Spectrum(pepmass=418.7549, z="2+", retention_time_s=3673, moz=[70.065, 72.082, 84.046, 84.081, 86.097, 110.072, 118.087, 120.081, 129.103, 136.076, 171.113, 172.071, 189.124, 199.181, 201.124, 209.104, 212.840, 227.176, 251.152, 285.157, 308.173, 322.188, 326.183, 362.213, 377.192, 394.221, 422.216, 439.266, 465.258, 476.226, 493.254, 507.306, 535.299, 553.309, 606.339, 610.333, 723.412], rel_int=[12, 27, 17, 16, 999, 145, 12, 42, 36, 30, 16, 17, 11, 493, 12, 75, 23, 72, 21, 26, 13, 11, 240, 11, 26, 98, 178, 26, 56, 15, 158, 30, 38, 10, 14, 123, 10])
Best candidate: LLGNIHAV (99%)
Modifications: none
Theoretical neutral mass: 835.4916 Da
Protein match: 2-hydroxyacyl-CoA lyase 1 (HACL1, Q9UJ83)
Species: Homo sapiens
Precursor neutral mass: 835.495 Da
Order not shown by the fragments: none
Annotation: 86.097 = immonium L/I, 199.181 = a2, 326.183 = y3, 422.216 = int. GNIH, 110.072 = immonium H, 610.333 = y6, 209.104 = int. HA, 227.176 = b2, 72.082 = immonium V, 285.157 = int. LGN, 439.266 = y4, 251.152 = int. IH, 172.071 = int. GN, 171.113 = y2-H2O, 308.173 = y3-H2O, 118.087 = y1, 322.188 = int. IHA, 189.124 = y2, 362.213 = y7++, 553.309 = y5, 723.412 = y7

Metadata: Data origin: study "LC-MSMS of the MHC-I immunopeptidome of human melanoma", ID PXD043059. Organism(s): Homo sapiens. Sample details: extract: MHC class I immunoprecipitated peptides. Undigested sample; no protease applied. Instrument: orbitrap.